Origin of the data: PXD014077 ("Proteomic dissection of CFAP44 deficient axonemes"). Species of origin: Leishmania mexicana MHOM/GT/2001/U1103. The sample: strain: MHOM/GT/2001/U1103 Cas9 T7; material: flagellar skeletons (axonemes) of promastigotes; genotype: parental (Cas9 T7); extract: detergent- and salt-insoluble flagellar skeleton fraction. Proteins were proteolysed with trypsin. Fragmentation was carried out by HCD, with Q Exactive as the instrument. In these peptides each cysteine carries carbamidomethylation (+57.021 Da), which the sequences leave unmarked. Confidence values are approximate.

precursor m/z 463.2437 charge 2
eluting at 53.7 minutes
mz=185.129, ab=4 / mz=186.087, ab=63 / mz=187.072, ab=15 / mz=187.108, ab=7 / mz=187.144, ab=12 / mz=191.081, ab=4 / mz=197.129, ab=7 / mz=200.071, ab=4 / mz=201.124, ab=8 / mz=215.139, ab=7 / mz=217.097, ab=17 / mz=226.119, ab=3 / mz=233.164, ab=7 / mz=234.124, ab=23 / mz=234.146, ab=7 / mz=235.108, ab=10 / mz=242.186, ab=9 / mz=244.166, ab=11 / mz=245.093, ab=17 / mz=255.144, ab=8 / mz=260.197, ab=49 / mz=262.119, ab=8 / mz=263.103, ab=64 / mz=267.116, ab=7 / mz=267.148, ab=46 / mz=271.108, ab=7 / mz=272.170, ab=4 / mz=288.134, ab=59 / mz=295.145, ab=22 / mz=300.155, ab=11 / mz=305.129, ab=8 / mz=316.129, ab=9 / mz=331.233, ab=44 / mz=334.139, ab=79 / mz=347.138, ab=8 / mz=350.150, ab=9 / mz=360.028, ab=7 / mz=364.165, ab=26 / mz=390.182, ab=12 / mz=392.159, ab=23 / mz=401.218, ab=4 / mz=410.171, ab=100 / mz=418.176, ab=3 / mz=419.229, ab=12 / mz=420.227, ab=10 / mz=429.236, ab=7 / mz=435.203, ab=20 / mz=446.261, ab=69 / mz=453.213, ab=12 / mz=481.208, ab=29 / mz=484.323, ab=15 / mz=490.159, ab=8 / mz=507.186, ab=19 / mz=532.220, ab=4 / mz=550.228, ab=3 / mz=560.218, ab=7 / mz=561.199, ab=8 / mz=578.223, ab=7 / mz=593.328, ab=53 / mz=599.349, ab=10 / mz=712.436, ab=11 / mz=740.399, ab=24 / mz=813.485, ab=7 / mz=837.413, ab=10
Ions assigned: 260.20 y(2) +IK; 331.23 y(3) +A; 446.26 y(4) +D; 593.33 y(5) +F; 740.40 y(6) +F; 186.09 b(2) +AN; 242.19 y(2)-H2O; 429.24 y(4)-NH3; 837.41 y(7)-NH3; 316.13 b(3)-NH3; 578.22 b(5)-NH3; 300.16 internal-DAI; 334.14 internal-FDA; 410.17 internal-FFD; 481.21 internal-FFDA
Top hit: ANFFDAIK [almost certain, 99%]
Backbone bonds with an ion: 5 of 7 | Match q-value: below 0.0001 | Source protein: Activator of Hsp90 ATPase AHSA1-like N-terminal domain-containing protein (LMXM_18_0210, E9ARF8) | Organism: Leishmania mexicana | Order taken from the database: A1-N2, I7-K8